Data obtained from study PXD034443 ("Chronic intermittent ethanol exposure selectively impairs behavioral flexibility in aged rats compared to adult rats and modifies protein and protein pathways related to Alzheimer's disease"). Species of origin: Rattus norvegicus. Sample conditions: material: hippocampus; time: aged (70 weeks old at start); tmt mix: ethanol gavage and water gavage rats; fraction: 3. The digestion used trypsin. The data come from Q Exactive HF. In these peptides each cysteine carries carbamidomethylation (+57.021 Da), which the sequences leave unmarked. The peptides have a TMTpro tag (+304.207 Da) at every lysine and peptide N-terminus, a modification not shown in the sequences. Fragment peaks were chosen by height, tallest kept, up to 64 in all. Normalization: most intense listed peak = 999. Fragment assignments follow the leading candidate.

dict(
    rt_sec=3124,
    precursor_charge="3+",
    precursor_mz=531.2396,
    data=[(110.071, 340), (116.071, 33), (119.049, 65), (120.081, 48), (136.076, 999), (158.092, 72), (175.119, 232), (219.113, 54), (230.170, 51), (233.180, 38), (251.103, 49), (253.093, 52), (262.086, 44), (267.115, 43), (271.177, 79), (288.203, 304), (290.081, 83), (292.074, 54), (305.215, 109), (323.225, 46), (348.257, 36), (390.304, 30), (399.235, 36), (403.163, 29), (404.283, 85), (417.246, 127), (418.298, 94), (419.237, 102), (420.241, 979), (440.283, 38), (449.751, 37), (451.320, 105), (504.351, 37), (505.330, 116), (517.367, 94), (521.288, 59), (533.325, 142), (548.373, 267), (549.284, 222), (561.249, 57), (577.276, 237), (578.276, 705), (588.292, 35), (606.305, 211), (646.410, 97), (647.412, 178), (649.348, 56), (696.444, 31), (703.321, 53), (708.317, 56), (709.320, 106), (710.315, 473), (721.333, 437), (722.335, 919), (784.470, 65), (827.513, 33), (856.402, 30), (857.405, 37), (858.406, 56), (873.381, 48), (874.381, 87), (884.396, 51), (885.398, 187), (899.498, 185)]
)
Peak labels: 175.119 (y1 +R), 288.203 (y2 +L), 417.246 (y3 +E), 577.276 (y4 +C), 708.317 (y5 +M), 420.241 (b1 +D), 549.284 (b2 +E), 606.305 (b3 +G), 721.333 (b4 +D), 884.396 (b5 +Y), 158.092 (y1-17), 271.177 (y2-17), 399.235 (y3-18), 588.292 (b3-18), 703.321 (b4-18), 521.288 (a2), 856.402 (a5), 262.086 (int CE-28), 290.081 (int CE), 403.163 (int CEL), 136.076 (imm Y), 305.215 (tag ion)
Plausible peptides:
1) DEGDYMCELR, probability 99%
Intensity explained: 45%; Backbone bonds with an ion: 9 of 9; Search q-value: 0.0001; Source protein: Thy-1 membrane glycoprotein (Thy1, P01830); Position in protein: 98-107